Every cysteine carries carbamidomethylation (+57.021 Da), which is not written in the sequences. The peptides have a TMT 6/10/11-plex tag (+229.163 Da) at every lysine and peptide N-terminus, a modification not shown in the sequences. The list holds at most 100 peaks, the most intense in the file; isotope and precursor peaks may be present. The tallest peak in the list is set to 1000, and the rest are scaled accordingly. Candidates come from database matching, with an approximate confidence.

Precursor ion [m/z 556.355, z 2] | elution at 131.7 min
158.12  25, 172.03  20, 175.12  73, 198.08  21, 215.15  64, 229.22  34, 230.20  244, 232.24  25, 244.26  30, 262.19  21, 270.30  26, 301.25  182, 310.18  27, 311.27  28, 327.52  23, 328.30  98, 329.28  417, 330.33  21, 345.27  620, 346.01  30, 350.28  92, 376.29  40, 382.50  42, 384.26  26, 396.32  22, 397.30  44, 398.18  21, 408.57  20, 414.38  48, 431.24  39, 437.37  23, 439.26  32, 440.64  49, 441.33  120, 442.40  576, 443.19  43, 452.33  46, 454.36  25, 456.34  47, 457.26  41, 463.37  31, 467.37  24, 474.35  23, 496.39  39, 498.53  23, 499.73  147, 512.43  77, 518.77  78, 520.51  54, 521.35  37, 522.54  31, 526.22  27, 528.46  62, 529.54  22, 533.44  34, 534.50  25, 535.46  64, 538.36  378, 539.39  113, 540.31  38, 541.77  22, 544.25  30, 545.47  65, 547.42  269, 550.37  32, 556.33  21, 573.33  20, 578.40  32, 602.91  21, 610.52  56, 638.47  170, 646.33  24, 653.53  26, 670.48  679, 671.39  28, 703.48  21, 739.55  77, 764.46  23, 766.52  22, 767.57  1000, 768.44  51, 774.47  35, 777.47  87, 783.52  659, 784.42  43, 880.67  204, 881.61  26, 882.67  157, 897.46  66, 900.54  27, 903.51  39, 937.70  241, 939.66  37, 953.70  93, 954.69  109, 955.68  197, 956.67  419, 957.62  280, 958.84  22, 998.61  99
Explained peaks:
767.57 b5
670.48 y6
783.52 y7
345.27 y3
442.40 b2
329.28 b1
547.42 parent-H2O++
937.70 b7
880.67 b6
301.25 a1
638.47 b4
539.39 b3
328.30 y3-NH3
175.12 y1
215.15 y2-NH3
768.44 b5 M+1
414.38 a2
456.34 y4-H2O
784.42 y7 M+1
540.31 b3 M+1
671.39 y6 M+1
881.61 b6 M+1
158.12 y1-NH3
232.24 y2
474.35 y4
766.52 y7-NH3
573.33 y5
Putative IDs:
1) VLPVELGR (prob. 99%)
Chemical formula: C48[13C]4H91N12[15N]O13 | Cleavages seen: 7 of 7 | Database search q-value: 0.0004 | Residues the ladder does not order: none

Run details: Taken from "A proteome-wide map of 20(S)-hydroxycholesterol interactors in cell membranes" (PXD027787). Derived from Mus musculus. Sample conditions: strain: NIH3T3; material: cell lysate; extract: biotinylated 20(S)-hydroxycholesterol probe pulldown; method: TMT10plex labelling, real-time search. Peptides were produced with trypsin as the protease. For these spectra the fragmentation method was CID. The fragment scans are low resolution (about ±0.5 m/z).